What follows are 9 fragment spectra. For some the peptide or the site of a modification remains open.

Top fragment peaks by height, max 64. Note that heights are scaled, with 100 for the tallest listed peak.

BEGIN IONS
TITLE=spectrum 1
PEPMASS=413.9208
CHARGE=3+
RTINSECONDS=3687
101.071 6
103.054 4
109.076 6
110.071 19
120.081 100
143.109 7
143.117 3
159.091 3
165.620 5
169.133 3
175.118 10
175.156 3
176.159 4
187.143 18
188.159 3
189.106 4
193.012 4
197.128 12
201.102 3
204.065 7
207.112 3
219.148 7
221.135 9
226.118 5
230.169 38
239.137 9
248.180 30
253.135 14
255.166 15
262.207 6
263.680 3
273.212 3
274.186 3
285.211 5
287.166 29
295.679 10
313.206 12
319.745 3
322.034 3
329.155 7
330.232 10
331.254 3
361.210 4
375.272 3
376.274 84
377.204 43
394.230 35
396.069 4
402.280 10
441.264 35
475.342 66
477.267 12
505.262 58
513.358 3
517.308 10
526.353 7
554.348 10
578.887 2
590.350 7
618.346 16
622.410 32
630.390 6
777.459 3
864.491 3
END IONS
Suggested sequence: not identified
Observed mass: 1238.741 Da

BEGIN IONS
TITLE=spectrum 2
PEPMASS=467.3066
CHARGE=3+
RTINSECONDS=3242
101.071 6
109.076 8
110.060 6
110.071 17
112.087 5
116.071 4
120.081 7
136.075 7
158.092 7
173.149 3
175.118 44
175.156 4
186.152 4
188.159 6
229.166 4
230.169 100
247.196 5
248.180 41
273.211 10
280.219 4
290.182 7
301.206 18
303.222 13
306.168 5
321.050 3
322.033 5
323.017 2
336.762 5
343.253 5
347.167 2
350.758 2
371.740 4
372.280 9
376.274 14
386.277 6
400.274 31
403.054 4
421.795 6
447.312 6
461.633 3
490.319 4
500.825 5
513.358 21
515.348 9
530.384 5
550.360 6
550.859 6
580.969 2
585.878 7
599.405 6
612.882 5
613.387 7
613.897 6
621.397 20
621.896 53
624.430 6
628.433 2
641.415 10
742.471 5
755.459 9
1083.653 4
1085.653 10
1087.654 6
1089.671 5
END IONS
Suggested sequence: [+229.1629]-AVLQNLK[+229.1629]R - 90%
Matched intensity: 47%
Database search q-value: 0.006
Observed mass: 1398.898 Da
Interpreted peaks: 101.071 -> immonium Q, 112.087 -> immonium R-NH3, 158.092 -> y1-NH3, 175.118 -> y1, 230.169 -> cleaved tag, 273.211 -> a1, 301.206 -> b1, 371.740 -> y4-NH3(2+), 372.280 -> a2, 400.274 -> b2, 461.633 -> precursor-NH3(3+), 500.825 -> y6(2+), 513.358 -> b3, 515.348 -> y2-NH3, 550.360 -> y7(2+), 550.859 -> y7(2+) isotope, 628.433 -> y3-NH3, 641.415 -> b4, 742.471 -> y4-NH3, 755.459 -> b5

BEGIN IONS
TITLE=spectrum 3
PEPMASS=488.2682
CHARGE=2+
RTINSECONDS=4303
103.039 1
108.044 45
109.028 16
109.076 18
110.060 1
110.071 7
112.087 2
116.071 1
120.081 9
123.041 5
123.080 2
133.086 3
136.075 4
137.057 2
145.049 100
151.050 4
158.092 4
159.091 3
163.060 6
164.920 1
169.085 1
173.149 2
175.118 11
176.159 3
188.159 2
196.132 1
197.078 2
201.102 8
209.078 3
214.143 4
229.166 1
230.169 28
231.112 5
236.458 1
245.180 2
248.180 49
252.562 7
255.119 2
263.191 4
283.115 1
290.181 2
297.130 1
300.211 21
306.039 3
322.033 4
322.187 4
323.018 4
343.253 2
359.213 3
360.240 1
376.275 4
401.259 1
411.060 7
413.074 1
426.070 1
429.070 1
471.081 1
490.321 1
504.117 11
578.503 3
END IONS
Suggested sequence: unidentified
Observed mass: 974.522 Da

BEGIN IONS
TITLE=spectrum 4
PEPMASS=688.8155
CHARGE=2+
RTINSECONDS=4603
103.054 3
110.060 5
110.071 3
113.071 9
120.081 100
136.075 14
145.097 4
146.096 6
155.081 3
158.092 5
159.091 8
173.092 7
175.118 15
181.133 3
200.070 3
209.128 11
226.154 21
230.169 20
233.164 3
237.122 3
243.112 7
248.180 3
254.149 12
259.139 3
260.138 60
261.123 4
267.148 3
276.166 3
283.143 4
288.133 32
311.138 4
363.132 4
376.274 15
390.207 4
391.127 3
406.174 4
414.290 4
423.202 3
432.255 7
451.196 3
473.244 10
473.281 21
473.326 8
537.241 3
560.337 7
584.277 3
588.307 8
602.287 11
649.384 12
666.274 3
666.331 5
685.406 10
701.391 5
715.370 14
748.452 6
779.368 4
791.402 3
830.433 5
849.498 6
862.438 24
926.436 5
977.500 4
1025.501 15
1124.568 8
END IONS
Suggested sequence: no confident match
Observed mass: 1375.616 Da

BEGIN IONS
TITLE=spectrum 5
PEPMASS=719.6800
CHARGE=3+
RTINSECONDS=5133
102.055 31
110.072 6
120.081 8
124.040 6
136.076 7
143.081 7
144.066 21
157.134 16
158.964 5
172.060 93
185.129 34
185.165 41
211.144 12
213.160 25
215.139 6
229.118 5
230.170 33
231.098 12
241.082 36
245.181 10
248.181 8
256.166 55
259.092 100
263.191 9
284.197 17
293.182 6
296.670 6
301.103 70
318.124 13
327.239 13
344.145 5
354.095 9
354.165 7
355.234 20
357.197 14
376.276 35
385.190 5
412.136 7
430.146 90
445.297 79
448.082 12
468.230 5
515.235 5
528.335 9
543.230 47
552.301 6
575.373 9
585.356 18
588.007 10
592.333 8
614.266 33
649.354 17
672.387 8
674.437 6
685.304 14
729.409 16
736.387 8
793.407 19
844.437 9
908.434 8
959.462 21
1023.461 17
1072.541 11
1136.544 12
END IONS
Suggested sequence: no reliable match
Observed mass: 2156.018 Da

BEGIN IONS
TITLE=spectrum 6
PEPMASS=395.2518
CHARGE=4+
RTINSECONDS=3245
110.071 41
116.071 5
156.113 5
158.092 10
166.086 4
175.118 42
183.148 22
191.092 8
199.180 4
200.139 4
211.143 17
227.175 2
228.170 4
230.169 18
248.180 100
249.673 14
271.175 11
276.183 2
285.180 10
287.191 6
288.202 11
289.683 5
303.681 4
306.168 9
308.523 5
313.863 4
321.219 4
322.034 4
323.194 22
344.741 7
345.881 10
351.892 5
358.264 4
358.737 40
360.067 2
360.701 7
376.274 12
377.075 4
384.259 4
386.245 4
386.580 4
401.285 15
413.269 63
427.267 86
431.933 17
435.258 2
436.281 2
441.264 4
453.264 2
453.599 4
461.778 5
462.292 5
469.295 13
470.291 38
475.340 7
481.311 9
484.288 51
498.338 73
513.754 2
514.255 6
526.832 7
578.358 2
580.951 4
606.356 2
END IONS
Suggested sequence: [+229.1629]-EK[+229.1629]HLNPLLR - 90%
Matched intensity: 42%
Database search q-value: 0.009
Observed mass: 1576.978 Da
Interpreted peaks: 110.071 -> immonium H, 158.092 -> y1-NH3, 175.118 -> y1, 230.169 -> cleaved tag, 249.673 -> y4(2+), 271.175 -> y2-NH3, 285.180 -> b3(3+), 288.202 -> y2, 358.737 -> b2(2+), 384.259 -> y3-NH3, 401.285 -> y3, 427.267 -> b3(2+), 481.311 -> y4-NH3, 498.338 -> y4

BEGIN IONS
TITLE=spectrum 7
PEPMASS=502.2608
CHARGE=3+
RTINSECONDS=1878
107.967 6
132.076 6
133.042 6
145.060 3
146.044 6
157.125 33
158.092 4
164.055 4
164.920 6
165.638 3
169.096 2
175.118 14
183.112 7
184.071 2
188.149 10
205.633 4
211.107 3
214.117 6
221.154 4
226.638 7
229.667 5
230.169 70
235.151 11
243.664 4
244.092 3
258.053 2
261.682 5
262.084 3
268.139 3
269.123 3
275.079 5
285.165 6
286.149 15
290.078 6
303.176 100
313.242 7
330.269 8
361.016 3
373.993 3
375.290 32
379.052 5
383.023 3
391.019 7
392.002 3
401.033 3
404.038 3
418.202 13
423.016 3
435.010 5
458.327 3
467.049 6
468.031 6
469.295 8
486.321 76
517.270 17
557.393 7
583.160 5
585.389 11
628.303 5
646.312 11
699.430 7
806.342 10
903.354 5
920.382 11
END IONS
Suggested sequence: no peptide assigned
Observed mass: 1503.761 Da

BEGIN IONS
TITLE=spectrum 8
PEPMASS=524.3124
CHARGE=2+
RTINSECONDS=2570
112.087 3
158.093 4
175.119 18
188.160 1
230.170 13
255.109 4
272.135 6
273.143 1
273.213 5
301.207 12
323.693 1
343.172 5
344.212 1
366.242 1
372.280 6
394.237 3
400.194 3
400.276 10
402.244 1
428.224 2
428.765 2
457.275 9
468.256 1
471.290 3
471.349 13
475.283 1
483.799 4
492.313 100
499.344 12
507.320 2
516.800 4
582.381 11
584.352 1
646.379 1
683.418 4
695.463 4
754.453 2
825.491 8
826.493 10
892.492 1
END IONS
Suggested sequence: [+229.1629]-AVVM[+15.9949]LNR - 70% / something else - 30%
Observed mass: 1046.610 Da
Interpreted peaks: 112.087 -> immonium R-NH3, 158.093 -> y1-NH3, 175.119 -> y1, 230.170 -> cleaved tag, 272.135 -> y2-NH3, 273.213 -> a1, 301.207 -> b1, 372.280 -> a2, 400.276 -> b2, 402.244 -> y3, 471.349 -> a3, 492.313 -> precursor-CH4SO(2+), 499.344 -> b3, 582.381 -> b4-CH4SO, 584.352 -> y5-CH4SO, 646.379 -> b4, 683.418 -> y6-CH4SO, 695.463 -> b5-CH4SO

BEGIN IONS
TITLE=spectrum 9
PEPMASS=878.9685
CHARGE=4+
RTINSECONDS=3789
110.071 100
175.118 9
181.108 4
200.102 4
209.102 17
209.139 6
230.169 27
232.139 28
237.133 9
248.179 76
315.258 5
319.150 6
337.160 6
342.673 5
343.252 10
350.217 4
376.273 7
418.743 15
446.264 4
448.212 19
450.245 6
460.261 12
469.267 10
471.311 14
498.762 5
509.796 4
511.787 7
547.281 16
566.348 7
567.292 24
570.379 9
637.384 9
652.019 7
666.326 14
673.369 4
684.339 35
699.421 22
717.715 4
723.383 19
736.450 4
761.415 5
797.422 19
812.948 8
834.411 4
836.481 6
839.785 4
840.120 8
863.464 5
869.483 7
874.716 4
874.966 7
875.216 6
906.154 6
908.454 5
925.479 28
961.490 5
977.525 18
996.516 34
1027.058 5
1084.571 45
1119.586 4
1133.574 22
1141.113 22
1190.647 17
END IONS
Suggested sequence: no peptide assigned
Observed mass: 3511.845 Da

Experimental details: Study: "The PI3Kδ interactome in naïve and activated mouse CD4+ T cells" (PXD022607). Source organism: Mus musculus. Sample conditions: material: CD4+ T cell blasts; extract: streptavidin affinity purification; mixed: p110δ-AviTag vs control pull-down, unstimulated vs TCR-stimulated. The peptides come from proteins digested with trypsin. Peptides were fragmented with HCD and the spectra were recorded on Q Exactive Plus.